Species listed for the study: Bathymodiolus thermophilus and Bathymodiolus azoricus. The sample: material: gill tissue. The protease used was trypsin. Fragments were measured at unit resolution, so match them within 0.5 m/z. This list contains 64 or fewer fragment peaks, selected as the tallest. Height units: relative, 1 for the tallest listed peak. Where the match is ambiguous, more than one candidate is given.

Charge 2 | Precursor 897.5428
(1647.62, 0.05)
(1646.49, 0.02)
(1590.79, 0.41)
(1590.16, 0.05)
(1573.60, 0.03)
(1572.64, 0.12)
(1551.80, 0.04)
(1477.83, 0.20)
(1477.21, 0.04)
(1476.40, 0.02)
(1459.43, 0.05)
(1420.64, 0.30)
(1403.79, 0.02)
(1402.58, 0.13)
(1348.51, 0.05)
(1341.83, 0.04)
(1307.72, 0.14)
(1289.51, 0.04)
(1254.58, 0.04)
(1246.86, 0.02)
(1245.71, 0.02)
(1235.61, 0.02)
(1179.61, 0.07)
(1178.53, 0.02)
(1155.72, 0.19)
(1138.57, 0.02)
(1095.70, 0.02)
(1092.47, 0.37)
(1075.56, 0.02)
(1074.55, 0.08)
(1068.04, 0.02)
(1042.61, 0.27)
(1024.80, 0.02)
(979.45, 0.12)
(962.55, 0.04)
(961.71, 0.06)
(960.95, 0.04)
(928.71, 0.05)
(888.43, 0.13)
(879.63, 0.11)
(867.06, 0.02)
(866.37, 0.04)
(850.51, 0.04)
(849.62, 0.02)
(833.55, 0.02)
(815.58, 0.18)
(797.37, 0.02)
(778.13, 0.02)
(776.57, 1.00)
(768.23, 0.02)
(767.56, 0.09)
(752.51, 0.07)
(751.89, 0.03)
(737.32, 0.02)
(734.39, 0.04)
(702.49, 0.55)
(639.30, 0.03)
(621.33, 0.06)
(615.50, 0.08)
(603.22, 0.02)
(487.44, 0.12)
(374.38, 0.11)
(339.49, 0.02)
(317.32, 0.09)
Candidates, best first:
  EIPLSVINILSQLGLGK (99%)
Modified residues: none
Chemical formula: C82H144N20O24
Share of listed intensity explained: 81%
Cleavages seen: 13 of 16
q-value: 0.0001
Observed mass: 1793.071 Da
Peak annotations:
317.32	y3
374.38	y4
487.44	y5
615.50	y6
621.33	b6-H2O
639.30	b6
702.49	y7
734.39	b7-H2O
752.51	b7
767.56	y15-H2O^2
776.57	y15^2
815.58	y8
866.37	b8
888.43	precursor-H2O^2
928.71	y9
961.71	b9-H2O
979.45	b9
1042.61	y10
1074.55	b10-H2O
1092.47	b10
1155.72	y11
1179.61	b11
1254.58	y12
1307.72	b12
1341.83	y13
1420.64	b13
1477.83	b14
1551.80	y15
1590.79	b15